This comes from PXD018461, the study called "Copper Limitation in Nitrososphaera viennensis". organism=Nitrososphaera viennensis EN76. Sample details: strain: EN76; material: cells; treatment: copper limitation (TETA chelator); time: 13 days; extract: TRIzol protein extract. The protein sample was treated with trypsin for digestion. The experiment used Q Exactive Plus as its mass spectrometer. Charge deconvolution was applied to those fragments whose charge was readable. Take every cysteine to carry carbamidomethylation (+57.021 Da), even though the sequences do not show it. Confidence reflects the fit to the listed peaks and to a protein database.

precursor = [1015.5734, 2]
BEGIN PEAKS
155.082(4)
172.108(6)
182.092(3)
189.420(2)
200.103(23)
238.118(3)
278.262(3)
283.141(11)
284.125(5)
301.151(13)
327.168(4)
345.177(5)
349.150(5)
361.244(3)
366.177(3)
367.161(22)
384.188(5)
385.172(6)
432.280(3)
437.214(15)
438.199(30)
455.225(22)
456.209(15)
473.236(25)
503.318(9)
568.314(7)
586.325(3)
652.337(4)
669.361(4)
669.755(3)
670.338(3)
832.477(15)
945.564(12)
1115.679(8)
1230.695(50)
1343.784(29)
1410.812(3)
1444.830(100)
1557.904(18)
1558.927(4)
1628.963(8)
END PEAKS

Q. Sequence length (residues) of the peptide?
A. It has 20 residues.

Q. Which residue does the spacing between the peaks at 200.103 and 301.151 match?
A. Measured gap 101.048 versus residue mass 101.048: a match to threonine (T).

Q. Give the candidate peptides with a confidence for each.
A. QATTAITLDVAISELAATLK (high)

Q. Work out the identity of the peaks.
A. a2 = 172.108, b2-H2O = 182.092, b2 = 200.103, b3-H2O = 283.141, b3-NH3 = 284.125, b3 = 301.151, int. ATTA = 345.177, y3 = 361.244, b4-H2O = 384.188, b4-NH3 = 385.172, y4 = 432.280, b5-H2O = 455.225, b5-NH3 = 456.209, b5 = 473.236, y5 = 503.318, b6-H2O = 568.314, b6 = 586.325, b7-H2O = 669.361, b7-NH3 = 670.338, y8 = 832.477, y9 = 945.564, y11 = 1115.679, y12 = 1230.695, y13 = 1343.784, y14 = 1444.830, y15 = 1557.904, y16 = 1628.963

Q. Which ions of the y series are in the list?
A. y3, y4, y5, y8, y9, y11, y12, y13, y14, y15 and y16.

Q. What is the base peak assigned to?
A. The peak at m/z 1444.830 belongs to y14, i.e. the last 14 residues (TLDVAISELAATLK), charge 1+.